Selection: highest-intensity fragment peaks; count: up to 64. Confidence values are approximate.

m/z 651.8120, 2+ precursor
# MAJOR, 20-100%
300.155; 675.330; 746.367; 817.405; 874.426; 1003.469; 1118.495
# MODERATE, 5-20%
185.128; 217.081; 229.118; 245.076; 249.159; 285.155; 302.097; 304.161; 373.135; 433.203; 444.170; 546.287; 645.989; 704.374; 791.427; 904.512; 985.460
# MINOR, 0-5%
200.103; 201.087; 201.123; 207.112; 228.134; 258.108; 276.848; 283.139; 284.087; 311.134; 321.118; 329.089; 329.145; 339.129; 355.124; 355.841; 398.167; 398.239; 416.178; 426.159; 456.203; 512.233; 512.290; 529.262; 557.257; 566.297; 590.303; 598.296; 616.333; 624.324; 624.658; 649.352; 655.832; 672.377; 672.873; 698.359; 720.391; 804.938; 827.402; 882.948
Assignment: AIDEGAAEIEER
Probability: 99%
Modifications: none
Chemical formula: C53H87N15O23
Bond coverage: 9 of 11
Protein match: Uncharacterized protein (CTHT_0040070, G0S8R5)
Protein positions: 386-397
Order taken from the database: A1-I2, E11-R12
Ions assigned: 185.128: b2, 200.103: internal GAA, 201.087: internal AE, 201.123: internal ID-CO, 217.081: internal DE-CO, 229.118: internal ID, 245.076: internal DE, 258.108: internal EGA, 284.087: internal DEG-H2O, 300.155: b3, 302.097: internal DEG, 304.161: y2, 329.145: internal EGAA, 373.135: internal DEGA, 416.178: y3-NH3, 433.203: y3, 529.262: y4-NH3, 546.287: y4, 557.257: b6, 675.330: y5, 746.367: y6, 817.405: y7, 874.426: y8, 985.460: y9-H2O, 1003.469: y9, 1118.495: y10

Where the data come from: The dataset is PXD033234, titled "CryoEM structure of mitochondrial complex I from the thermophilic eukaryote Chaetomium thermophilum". The sample is from Thermochaetoides thermophila. Recorded for this sample: material: purified mitochondrial complex I. Enzyme used for proteolysis: trypsin. Recorded with HCD fragmentation (instrument: Orbitrap Fusion Lumos).